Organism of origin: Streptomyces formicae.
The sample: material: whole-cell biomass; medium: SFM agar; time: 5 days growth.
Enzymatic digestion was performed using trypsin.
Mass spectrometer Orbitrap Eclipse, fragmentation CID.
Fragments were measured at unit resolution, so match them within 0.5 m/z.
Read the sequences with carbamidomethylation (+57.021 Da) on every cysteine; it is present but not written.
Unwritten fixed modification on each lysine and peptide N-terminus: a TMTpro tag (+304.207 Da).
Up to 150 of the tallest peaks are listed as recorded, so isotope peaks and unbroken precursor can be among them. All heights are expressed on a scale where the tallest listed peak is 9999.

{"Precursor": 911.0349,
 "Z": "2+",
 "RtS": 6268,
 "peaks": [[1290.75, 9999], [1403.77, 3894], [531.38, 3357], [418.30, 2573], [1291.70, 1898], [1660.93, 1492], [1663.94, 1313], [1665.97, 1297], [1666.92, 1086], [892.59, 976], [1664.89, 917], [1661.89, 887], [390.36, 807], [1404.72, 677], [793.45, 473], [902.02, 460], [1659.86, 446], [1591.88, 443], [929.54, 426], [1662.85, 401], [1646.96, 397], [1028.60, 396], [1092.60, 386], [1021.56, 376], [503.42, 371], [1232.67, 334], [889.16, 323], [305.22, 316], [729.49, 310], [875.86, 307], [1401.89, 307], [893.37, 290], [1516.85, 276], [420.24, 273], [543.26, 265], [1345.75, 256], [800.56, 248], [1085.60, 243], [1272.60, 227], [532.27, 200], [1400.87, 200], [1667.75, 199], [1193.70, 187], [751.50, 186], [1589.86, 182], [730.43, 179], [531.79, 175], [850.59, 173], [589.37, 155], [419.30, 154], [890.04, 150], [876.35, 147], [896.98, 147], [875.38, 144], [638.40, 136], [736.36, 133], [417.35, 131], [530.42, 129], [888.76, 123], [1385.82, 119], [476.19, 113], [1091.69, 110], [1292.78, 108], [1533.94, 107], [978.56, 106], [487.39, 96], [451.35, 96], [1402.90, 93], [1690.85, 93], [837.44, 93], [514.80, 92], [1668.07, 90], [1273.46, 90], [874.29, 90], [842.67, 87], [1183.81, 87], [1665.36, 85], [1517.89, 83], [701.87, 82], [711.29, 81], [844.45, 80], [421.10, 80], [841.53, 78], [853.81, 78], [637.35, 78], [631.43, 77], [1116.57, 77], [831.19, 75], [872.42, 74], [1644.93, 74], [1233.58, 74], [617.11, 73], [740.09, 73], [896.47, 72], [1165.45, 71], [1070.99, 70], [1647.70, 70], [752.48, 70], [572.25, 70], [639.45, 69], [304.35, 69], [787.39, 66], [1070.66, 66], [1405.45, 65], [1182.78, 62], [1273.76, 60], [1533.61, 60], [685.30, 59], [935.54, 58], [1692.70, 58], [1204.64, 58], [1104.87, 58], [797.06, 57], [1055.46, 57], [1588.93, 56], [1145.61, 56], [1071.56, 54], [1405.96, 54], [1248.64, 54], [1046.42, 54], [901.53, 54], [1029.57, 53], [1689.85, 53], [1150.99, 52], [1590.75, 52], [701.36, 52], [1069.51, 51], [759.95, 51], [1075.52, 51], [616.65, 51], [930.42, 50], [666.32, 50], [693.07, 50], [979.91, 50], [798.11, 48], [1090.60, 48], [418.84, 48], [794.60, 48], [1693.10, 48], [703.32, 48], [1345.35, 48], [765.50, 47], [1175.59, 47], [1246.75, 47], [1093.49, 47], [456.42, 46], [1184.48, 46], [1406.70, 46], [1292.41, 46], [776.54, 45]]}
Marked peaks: {"793.45": "y_7", "892.59": "y_8 +V", "1021.56": "y_9 +E", "1092.60": "y_10 +A", "1290.75": "y_12 +PT", "1403.77": "y_13 +L", "418.30": "b_1 +L", "531.38": "b_2 +L", "729.49": "b_4 +PT", "800.56": "b_5 +A", "929.54": "b_6 +E", "1028.60": "b_7 +V", "1085.60": "b_8 +G", "1232.67": "b_9 +F", "1345.75": "b_10 +L", "1646.96": "b_13 +GMI", "1272.60": "y_12-H2O", "1516.85": "b_12-NH3", "390.36": "a_1", "503.42": "a_2", "902.02": "precursor-H2O^2+", "730.43": "b_4 isotope", "794.60": "y_7 isotope", "930.42": "b_6 isotope", "1029.57": "b_7 isotope", "1093.49": "y_10 isotope", "1233.58": "b_9 isotope", "1273.46": "y_12-H2O isotope", "1291.70": "y_12 isotope", "1404.72": "y_13 isotope", "1517.89": "b_12-NH3 isotope"}
Top hit: LLPTAEVGFLGMIR (prob. 99%)
Modifications: only the fixed ones
Chemical formula: C78[13C]7H142N18[15N]2O21S
Theoretical neutral mass: 1820.0555 Da
Matched intensity: 61%
Backbone bonds with an ion: 10 of 13
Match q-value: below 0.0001
Protein match: Uracil phosphoribosyltransferase (upp, A0ABY3WU00)
Protein positions: 90-103